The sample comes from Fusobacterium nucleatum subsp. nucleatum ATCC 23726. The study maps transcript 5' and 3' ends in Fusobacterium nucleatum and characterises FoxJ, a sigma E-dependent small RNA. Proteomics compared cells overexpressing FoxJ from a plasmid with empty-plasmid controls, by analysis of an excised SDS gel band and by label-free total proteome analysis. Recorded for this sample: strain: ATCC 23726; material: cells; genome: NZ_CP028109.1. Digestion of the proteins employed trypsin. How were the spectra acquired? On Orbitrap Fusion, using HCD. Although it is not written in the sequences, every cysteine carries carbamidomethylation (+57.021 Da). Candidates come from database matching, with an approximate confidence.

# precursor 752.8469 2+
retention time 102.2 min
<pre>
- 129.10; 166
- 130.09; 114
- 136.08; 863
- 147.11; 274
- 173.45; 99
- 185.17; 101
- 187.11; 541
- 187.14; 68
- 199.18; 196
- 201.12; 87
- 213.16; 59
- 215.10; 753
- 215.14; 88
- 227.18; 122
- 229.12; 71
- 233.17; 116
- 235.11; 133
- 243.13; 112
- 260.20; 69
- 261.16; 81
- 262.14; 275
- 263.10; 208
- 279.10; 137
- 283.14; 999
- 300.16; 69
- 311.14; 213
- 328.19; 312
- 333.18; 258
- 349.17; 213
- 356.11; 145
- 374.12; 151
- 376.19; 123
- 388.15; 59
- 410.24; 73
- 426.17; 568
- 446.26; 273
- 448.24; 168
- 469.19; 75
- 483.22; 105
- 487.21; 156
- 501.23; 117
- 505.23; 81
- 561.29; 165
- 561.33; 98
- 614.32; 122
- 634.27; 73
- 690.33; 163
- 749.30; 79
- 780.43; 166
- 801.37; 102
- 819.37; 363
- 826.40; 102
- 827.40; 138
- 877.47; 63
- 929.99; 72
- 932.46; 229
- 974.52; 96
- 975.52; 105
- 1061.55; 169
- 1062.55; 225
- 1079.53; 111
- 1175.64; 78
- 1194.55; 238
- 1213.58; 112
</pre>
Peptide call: FYDFIEEDLADK, probability 99%
Modified residues: none | Chemical formula: C70H97N13O24 | Theoretical neutral mass: 1503.6769 Da | Precursor mass error: +1.5 ppm | Bonds covered: 10 of 11 | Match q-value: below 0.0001 | Protein's organism: Fusobacterium nucleatum | Observed mass: 1503.679 Da | Stretches of unproven order: F1-Y2
Peak annotations: 147.11: y1 | 262.14: y2 | 333.18: y3 | 446.26: y4 | 561.29: y5 | 690.33: y6 | 819.37: y7 | 932.46: y8 | 1079.53: y9 | 1194.55: y10 | 311.14: b2 | 426.17: b3 | 129.10: y1-18 | 130.09: y1-17 | 801.37: y7-18 | 283.14: a2 | 201.12: internal-DL-28 | 215.14: internal-IE-28 | 229.12: internal-DL | 233.17: internal-FI-28 | 235.11: internal-DF-28 | 243.13: internal-IE | 261.16: internal-FI | 263.10: internal-DF | 279.10: internal-YD | 300.16: internal-DLA | 356.11: internal-EED-18 | 374.12: internal-EED | 376.19: internal-DFI | 487.21: internal-IEED | 505.23: internal-DFIE | 136.08: immonium Y
Another precursor seems to contribute: DVLLSGGDALLVSDK, charge 2, m/z 751.41; its peaks: 215.10: b2 | 328.19: b3 | 349.17: y3 | 448.24: y4 | 561.33: y5 | 974.52: y10 | 1061.55: y11